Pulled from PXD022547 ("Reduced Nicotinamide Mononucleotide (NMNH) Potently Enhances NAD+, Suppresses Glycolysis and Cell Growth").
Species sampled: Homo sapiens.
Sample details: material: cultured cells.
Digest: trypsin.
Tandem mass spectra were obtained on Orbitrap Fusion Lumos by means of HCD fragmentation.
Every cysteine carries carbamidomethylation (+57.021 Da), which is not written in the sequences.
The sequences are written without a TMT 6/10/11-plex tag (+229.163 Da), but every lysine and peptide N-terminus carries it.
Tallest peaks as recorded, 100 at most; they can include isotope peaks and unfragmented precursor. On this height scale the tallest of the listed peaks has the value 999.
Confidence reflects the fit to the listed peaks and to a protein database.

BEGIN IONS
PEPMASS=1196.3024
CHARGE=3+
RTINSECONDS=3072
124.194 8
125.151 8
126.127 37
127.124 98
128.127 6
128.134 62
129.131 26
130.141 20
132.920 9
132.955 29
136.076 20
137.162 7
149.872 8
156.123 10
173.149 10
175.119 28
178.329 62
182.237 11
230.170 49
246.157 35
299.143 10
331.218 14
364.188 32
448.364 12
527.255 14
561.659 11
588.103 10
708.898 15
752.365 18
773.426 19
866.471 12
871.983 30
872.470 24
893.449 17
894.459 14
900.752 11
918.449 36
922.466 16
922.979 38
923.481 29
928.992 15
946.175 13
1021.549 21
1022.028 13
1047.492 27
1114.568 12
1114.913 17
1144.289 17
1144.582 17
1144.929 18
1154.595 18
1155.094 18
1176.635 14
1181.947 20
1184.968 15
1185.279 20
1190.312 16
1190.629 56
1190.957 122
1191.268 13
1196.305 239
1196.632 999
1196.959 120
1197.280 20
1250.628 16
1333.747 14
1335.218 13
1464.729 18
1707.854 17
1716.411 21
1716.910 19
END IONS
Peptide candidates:
- TYEEGLKHEANNPQLKEGLQNMEAR [99%]
PTMs: only the fixed ones | Calculated monoisotopic mass: 3585.8818 Da | Error: +1.0 ppm | Bonds covered: 12 of 24 | Protein: Stress-induced-phosphoprotein 1 (STIP1, P31948) | Residues: 94-118 | Taxon: Homo sapiens | Precursor neutral mass: 3585.885 Da | Residues whose order the peaks leave open: Y2-E4, G5-L6, A10-N11, P13-K16, G18-E23
Peaks accounted for:
- precursor 3+, 1196.305
- precursor-NH3 3+ iso1, 1190.957
- reporter, 127.124
- reporter, 128.134
- precursor-NH3 3+, 1190.629
- cleaved tag, 230.170
- b12 2+, 922.979
- reporter, 126.127
- y8, 918.449
- y2, 246.157
- y13 2+, 871.983
- b12 2+ iso1, 923.481
- y1, 175.119
- y9, 1047.492
- reporter, 129.131
- y16 2+, 1021.549
- reporter, 130.141
- immonium Y, 136.076
- b9 2+, 773.426
- b4, 752.365
- y18 2+ iso1, 1155.094
- y18 2+, 1154.595
- precursor-H2O 3+, 1190.312
- b6, 922.466
- y14 2+, 928.992
- b8 2+, 708.898
- b1, 331.218
- b17 2+, 1335.218
- reporter, 128.127